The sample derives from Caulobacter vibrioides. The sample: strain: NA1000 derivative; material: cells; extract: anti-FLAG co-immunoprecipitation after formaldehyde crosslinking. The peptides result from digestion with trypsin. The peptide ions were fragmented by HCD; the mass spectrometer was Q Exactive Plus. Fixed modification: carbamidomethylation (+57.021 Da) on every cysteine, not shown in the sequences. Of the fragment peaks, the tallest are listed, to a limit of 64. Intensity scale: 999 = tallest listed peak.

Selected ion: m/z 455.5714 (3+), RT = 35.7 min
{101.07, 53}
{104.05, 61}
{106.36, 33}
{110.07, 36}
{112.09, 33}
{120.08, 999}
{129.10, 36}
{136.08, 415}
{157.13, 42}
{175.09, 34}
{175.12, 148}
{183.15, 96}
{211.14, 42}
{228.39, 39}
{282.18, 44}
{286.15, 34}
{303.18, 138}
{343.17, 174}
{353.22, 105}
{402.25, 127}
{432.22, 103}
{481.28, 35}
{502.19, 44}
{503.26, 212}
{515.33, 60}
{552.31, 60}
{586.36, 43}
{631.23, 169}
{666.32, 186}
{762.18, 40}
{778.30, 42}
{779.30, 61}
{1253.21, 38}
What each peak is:
175.12 y1
303.18 y3
432.22 y4
503.26 y5
666.32 y6
211.14 b2
282.18 b3
353.22 b4
481.28 b5
552.31 b6
286.15 y3-NH3
183.15 a2
101.07 immonium Q
112.09 immonium R-NH3
120.08 immonium F
136.08 immonium Y
Interpretation: PIAAQAFYAEGAR
Conf.: very strong
Not ruled out: none found
Theoretical neutral mass: 1363.6884 Da; Precursor mass error: +2.9 ppm; Backbone bonds with an ion: 10 of 12; Source protein: Soluble lytic murein transglycosylase SdpA (sdpA, A0A0H3C7P1)